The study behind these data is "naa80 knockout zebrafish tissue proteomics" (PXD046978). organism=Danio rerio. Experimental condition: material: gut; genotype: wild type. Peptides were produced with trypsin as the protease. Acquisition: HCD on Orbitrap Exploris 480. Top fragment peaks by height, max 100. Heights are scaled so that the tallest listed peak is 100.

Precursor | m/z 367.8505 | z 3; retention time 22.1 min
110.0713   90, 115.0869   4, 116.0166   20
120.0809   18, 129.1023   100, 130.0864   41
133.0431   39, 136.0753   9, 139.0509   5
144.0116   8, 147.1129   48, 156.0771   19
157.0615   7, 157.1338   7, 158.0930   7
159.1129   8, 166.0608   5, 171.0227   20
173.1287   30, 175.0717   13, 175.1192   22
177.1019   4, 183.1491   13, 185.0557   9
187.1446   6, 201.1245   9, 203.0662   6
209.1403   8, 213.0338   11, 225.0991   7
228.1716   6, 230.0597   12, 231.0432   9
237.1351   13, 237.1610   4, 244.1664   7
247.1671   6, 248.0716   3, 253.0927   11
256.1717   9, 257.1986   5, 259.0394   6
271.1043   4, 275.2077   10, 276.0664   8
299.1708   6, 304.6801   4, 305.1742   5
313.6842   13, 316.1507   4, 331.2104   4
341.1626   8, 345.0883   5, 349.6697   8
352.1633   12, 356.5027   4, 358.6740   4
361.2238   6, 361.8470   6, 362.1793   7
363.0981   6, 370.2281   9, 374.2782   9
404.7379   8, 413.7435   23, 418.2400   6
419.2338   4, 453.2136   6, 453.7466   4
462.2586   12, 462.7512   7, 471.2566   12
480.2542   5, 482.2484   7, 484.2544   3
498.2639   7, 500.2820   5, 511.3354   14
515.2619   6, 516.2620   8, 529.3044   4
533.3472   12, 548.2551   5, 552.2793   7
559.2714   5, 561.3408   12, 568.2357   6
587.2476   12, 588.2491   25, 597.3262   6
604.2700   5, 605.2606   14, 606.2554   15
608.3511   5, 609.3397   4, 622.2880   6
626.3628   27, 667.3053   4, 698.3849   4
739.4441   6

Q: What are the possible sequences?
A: C(+57.02)DSLDHVKK
ID confidence: 99%
Not ruled out: none in contention

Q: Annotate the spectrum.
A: [(129.1023, "y1-H2O"), (110.0713, "imm. H"), (147.1129, "y1"), (130.0864, "y1-NH3"), (133.0431, "a1"), (626.3628, "y5"), (413.7435, "y7++"), (511.3354, "y4"), (313.6842, "y5++"), (471.2566, "y8++"), (352.1633, "internal DHV"), (275.2077, "y2"), (256.1717, "y4++"), (370.2281, "y6++"), (374.2782, "y3"), (276.0664, "b2"), (404.7379, "y7-H2O++"), (362.1793, "prec-NH3+++"), (739.4441, "y6"), (363.0981, "b3"), (361.8470, "prec-H2O+++"), (361.2238, "y6-H2O++"), (257.1986, "y2-H2O"), (305.1742, "y5-NH3++"), (480.2542, "internal DHVK"), (608.3511, "y5-H2O"), (345.0883, "b3-H2O"), (304.6801, "y5-H2O++"), (609.3397, "y5-NH3"), (316.1507, "internal DSL"), (248.0716, "a2")]

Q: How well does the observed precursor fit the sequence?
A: theoretical_mz=367.8501; error=+1.1 ppm.

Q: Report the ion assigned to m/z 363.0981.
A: Ion b3 is the peak at m/z 363.0981: the first 3 residues (CDS), charge 1+.

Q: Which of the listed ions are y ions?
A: y1, y2, y3, y4, y5, y6, y7 and y8.